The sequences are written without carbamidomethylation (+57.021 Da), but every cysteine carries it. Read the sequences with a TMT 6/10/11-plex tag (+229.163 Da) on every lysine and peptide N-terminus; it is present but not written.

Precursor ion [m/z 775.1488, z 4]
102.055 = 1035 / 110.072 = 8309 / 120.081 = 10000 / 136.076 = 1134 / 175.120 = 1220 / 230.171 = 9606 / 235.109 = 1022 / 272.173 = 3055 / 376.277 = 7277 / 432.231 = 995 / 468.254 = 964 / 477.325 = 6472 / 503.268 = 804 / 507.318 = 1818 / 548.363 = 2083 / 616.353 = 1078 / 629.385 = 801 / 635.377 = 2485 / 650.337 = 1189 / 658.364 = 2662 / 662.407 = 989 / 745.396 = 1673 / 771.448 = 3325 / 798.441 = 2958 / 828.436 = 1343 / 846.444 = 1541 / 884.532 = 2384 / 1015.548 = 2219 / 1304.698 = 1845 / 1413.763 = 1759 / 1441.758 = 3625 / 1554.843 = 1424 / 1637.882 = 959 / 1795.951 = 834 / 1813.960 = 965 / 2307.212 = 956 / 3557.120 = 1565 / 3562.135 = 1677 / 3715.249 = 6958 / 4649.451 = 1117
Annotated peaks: 102.055 -> Imm-E | 110.072 -> Imm-H | 120.081 -> Imm-F | 230.171 -> tag ion | 376.277 -> y1 | 477.325 -> y2 | 548.363 -> y3 | 658.364 -> b4 | 662.407 -> y4 | 771.448 -> b5 | 884.532 -> b6 | 1304.698 -> b10 | 1413.763 -> a11 | 1441.758 -> b11 | 1554.843 -> b12 | 1637.882 -> b13-18 | 1795.951 -> b15-18 | 1813.960 -> b15
Ranked matches:
1. VAEELIFGTDHITTGASSDFDNATK (0.99)
Modified residues: only the fixed ones; Formula: C130[13C]8H215N31[15N]2O47; Monoisotopic mass: 3096.5657 Da; Precursor mass error: +0.1 ppm; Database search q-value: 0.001; Protein's organism: Homo sapiens; Precursor neutral mass: 3096.566 Da; Residues whose order the peaks leave open: V1-E4, F7-D10, T13-G15, A16-D21

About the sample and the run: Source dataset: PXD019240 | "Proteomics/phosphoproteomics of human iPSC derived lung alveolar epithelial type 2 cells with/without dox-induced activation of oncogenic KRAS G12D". Organism: Homo sapiens. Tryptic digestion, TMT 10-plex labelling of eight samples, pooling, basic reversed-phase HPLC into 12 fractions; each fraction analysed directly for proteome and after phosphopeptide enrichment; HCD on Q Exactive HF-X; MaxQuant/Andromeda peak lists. Sample conditions: strain: iPSC line with NKX2-1 GFP and SFTPC tdTomato reporters; material: iPSC-derived alveolar epithelial type 2 cells; genotype: doxycycline-inducible KRAS G12D in AAVS1; extract: whole proteome; tmt mix: doxycycline vs vehicle. Enzymatic digestion was performed using trypsin. Instrument for these spectra: Q Exactive HF-X. Note that fragments of known charge are reported as if singly charged.